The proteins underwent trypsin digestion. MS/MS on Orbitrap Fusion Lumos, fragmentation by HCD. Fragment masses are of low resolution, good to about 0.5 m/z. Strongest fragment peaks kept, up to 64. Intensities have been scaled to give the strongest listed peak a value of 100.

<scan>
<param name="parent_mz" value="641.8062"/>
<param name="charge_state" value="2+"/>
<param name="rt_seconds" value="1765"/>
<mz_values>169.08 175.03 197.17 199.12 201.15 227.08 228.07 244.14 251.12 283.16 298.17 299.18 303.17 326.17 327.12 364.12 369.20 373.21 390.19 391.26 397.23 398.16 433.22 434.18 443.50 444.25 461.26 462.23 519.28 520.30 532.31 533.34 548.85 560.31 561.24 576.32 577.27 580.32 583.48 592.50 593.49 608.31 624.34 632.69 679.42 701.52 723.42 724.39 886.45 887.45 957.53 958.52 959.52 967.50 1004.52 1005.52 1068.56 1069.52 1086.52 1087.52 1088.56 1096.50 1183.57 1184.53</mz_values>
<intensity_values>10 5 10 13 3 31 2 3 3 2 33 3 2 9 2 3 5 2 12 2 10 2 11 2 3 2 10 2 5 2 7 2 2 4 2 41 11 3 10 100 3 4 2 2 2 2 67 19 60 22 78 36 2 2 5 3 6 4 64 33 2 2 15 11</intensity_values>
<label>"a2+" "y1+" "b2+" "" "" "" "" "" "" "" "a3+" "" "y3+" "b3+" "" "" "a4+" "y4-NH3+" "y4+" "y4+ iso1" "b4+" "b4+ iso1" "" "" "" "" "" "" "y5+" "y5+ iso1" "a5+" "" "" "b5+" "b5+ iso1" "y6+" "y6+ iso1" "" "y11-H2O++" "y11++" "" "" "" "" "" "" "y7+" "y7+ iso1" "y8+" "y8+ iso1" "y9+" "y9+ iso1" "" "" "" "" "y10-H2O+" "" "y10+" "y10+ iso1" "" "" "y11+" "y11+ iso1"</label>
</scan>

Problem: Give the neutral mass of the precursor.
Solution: Neutral mass = 2 × (m/z − 1.00728) = 1281.598 Da.

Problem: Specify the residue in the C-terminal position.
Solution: R = arginine.

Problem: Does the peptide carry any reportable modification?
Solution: No, none to report.

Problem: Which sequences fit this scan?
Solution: VPEAYFGESGAR
Confidence: 99%

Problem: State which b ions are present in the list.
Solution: b2, b3, b4 and b5.

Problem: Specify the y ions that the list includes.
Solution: y1, y3, y4, y5, y6, y7, y8, y9, y10 and y11.

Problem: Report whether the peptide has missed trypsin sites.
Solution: No missed cleavages.